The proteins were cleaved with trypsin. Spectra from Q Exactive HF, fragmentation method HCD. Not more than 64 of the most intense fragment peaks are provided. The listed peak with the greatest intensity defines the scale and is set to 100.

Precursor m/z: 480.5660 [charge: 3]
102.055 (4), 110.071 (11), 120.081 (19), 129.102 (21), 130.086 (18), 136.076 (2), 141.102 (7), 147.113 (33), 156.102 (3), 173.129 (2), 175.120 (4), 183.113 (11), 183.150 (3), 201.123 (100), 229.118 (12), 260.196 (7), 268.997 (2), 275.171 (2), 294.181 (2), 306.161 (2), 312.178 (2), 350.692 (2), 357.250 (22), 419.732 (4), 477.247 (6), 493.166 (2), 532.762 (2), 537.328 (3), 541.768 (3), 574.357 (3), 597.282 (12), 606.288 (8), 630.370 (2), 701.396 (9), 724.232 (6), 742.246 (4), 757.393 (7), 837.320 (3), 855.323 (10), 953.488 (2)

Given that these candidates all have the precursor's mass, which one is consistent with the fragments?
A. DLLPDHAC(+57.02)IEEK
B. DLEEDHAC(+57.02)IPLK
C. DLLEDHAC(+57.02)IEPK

Answer: B

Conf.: very high, 99%
Annotation: [(102.055, "imm(E)"), (110.071, "imm(H)"), (129.102, "y1-H2O"), (130.086, "y1-NH3"), (147.113, "y1"), (201.123, "a2"), (229.118, "b2"), (260.196, "y2"), (357.250, "y3"), (419.732, "y7 2+"), (477.247, "y8 2+"), (532.762, "y9-H2O 2+"), (541.768, "y9 2+"), (597.282, "y10-H2O 2+"), (606.288, "y10 2+"), (630.370, "y5"), (701.396, "y6"), (953.488, "y8")]